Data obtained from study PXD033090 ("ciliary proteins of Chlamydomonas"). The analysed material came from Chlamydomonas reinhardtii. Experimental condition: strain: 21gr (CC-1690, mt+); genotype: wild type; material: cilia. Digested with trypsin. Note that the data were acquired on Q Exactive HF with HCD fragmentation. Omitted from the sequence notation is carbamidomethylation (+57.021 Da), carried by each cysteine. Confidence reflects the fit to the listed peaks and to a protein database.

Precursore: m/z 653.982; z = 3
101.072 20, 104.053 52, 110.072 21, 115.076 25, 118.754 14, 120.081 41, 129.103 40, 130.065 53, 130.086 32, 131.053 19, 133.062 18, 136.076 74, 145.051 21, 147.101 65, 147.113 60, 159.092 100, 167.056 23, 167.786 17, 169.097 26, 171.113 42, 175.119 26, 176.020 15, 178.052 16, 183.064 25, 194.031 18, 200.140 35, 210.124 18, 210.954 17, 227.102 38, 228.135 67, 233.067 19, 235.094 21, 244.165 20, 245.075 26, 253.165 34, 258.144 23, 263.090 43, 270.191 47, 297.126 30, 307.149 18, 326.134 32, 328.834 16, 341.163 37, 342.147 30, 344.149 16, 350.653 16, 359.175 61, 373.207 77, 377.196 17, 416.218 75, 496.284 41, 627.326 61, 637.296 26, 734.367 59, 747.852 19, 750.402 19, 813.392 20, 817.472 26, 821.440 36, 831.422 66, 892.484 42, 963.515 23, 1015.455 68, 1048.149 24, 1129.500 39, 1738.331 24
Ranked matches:
1. IRPEMWSDNPPTYPEK: 99%
Elemental formula: C88H130N22O27S; Cleavages seen: 9 of 15; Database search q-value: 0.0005; Order not fixed by the main ion series: I1-R2, P3-E4, S7-D8, P11-Y13, P14-E15
Peak annotations: 104.053 = Imm-M, 129.103 = y(1)-H2O, 130.086 = y(1)-NH3, 136.076 = Imm-Y, 147.113 = y(1), 159.092 = Imm-W, 175.119 = b(3)-H2O^2, 227.102 = internal-PE, 253.165 = b(2)-NH3, 258.144 = y(2)-H2O, 270.191 = b(2), 359.175 = y(6)-NH3^2, 373.207 = y(3), 416.218 = y(7)^2, 496.284 = b(4), 627.326 = b(5), 734.367 = y(6), 813.392 = b(6), 831.422 = y(7), 1015.455 = b(8), 1129.500 = b(9)